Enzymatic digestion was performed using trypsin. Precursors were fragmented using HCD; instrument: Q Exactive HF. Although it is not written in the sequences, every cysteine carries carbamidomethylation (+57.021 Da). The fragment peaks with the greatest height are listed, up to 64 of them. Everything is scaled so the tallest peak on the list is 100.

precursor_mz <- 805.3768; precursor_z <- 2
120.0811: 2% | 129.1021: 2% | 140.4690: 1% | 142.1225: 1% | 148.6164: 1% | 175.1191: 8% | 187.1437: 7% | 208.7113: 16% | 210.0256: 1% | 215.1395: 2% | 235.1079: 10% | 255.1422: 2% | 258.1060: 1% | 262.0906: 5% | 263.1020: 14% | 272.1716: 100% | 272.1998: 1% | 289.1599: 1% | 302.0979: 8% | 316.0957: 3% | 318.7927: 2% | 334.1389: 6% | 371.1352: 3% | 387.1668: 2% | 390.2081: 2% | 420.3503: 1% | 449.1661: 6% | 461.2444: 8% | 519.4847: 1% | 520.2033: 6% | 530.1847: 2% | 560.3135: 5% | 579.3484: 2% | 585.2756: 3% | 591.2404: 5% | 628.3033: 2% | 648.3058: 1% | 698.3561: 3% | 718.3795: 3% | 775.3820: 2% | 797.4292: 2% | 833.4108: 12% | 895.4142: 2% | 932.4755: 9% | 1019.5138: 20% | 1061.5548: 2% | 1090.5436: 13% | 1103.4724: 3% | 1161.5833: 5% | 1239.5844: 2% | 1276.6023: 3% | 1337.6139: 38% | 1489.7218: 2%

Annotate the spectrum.
y1 +R	175.1191
y2 +N	289.1599
y3 +T	390.2081
y4 +A	461.2444
y5 +V	560.3135
y7 +SA	718.3795
y8 +D	833.4108
y9 +V	932.4755
y10 +S	1019.5138
y11 +A	1090.5436
y12 +A	1161.5833
y13 +D	1276.6023
b2 +DF	263.1020
b3 +A	334.1389
b4 +D	449.1661
b5 +A	520.2033
b6 +A	591.2404
a2	235.1079
internal ADA	258.1060
imm. F	120.0811

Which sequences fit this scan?
DFADAASVDSAVATNR 99%

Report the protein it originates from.
Peptide ABC transporter substrate-binding protein (BSQ49_01060, A0A3S6QM83, Liquorilactobacillus hordei), residues 347 to 362.

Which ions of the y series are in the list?
y1, y2, y3, y4, y5, y7, y8, y9, y10, y11, y12 and y13.